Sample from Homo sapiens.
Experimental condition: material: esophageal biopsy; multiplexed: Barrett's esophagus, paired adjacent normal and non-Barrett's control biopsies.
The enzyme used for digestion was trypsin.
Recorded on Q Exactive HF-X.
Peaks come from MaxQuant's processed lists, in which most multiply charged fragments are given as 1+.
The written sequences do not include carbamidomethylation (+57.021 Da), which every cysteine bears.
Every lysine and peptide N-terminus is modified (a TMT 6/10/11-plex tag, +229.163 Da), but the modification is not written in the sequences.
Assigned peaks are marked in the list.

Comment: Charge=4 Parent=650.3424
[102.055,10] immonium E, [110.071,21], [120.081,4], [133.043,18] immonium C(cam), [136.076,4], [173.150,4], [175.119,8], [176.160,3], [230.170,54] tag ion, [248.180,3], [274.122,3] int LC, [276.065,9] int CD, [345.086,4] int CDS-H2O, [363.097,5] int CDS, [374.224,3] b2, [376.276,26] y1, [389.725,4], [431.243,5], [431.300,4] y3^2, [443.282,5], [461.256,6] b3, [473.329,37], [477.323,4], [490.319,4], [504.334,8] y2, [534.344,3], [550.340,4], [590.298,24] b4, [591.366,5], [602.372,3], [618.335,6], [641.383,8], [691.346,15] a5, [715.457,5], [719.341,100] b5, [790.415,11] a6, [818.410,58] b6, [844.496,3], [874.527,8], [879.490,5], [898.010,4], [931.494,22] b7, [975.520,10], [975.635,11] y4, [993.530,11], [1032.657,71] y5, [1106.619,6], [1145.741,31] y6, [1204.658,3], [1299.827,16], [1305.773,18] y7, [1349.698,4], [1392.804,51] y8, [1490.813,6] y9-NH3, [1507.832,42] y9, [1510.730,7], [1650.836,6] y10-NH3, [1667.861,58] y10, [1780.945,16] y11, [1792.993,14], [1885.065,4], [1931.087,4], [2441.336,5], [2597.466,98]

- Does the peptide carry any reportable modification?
  No, there is none to report.

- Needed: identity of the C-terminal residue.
  That is lysine (K).

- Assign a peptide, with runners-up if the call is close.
  1. SGSEEVLCDSCIGNKQK | 99%

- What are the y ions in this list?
  y1, y2, y3, y4, y5, y6, y7, y8, y9, y10 and y11.

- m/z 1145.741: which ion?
  m/z 1145.741 is identified as y6, representing the last 6 residues (IGNKQK), charge 1+.

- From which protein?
  Tripartite motif-containing protein 29 (TRIM29, Q14134), residues 166 to 182.